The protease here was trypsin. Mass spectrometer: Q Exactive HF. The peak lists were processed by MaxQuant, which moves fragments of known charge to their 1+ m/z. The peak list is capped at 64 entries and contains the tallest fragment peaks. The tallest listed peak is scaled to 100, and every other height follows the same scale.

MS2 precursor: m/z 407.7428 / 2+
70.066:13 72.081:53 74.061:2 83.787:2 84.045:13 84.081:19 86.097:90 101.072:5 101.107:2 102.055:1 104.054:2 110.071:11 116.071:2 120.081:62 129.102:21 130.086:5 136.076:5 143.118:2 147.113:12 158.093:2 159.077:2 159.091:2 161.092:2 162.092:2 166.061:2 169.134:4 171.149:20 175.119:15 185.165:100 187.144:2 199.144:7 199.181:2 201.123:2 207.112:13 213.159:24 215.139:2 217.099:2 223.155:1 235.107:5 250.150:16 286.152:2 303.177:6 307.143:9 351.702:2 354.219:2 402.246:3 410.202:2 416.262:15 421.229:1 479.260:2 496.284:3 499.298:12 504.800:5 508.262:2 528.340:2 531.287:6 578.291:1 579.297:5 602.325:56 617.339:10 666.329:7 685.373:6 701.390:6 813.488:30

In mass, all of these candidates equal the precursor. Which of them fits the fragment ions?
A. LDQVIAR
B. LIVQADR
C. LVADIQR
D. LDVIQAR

Choice C, LVADIQR. Totals of matched b and y ions: 2 for A, 2 for B, 7 for C and 2 for D.

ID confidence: 0.99
Peak labels: y1 175.119; y2 303.177; y3 416.262; y4 531.287; y5 602.325; y6 701.390; b2 213.159; y1-NH3 158.093; y2-NH3 286.152; a2 185.165; Imm-V 72.081; Imm-Q-NH3 84.045; Imm-L/I 86.097; Imm-Q 101.072